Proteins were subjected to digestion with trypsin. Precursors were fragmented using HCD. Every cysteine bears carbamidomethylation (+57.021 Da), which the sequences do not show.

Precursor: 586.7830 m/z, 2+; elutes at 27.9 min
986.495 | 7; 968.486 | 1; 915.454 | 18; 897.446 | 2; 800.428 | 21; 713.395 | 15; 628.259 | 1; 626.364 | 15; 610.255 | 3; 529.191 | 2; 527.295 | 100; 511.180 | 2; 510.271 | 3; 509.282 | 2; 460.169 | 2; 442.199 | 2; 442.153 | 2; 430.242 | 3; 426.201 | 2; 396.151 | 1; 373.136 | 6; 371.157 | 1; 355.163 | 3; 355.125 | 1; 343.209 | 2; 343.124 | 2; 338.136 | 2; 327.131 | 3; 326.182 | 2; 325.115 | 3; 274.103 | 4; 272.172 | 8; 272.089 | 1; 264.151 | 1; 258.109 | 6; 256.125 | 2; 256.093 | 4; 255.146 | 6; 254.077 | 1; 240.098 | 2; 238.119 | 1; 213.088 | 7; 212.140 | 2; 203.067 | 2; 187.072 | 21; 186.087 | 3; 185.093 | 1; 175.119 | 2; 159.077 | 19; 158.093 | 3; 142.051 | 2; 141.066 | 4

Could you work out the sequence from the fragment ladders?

Since the precursor at m/z 586.7830 has charge 2+, its neutral mass is 1171.551 Da.

Start at 19.018 (water plus a proton) and follow the y series from the C-terminus:
y1 175.119: +156.101 = R
y2 272.172: +97.053 = P
y3 343.209: +71.037 = A
y4 430.242: +87.033 = S
y5 527.295: +97.053 = P
y6 626.364: +99.069 = V
y7 713.395: +87.031 = S
y8 800.428: +87.033 = S
y9 915.454: +115.026 = D
y10 986.495: +71.041 = A
MH+ exceeds the last y ion by 186.06, corresponding to a gap consistent with W, or A + D, or E + G

b fragments, read from the N-terminus, starting with one proton (1.007):
b 187.072: +186.065 = a gap consistent with W, or A + D, or E + G
b 258.109: +71.037 = A
b 373.136: +115.027 = D
b 460.169: +87.033 = S

From these steps alone: [186.065 Da]ADSSVPSAPR.

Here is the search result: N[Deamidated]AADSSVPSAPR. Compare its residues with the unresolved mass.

186.065 Da is N[Deamidated]A, whose residues add up to 186.064.
The whole peptide comes to 1171.547 Da, against 1171.551 measured.

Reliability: 0.99
Marked peaks: 527.295 (y5) | 800.428 (y8) | 187.072 (b2) | 159.077 (a2) | 915.454 (y9) | 626.364 (y6) | 713.395 (y7) | 272.172 (y2) | 986.495 (y10) | 373.136 (b4) | 258.109 (b3) | 255.146 (y2-NH3) | 256.093 (int(ADS-H2O)) | 274.103 (int(ADS)) | 510.271 (y5-NH3) | 158.093 (y1-NH3) | 430.242 (y4) | 529.191 (b6-H2O) | 509.282 (y5-H2O) | 175.119 (y1) | 203.067 (int(DS)) | 240.098 (b3-H2O) | 343.209 (y3) | 897.446 (y9-H2O) | 460.169 (b5) | 326.182 (y3-NH3) | 628.259 (b7-H2O) | 185.093 (int(PS)) | 968.486 (y10-H2O) | 355.125 (b4-H2O)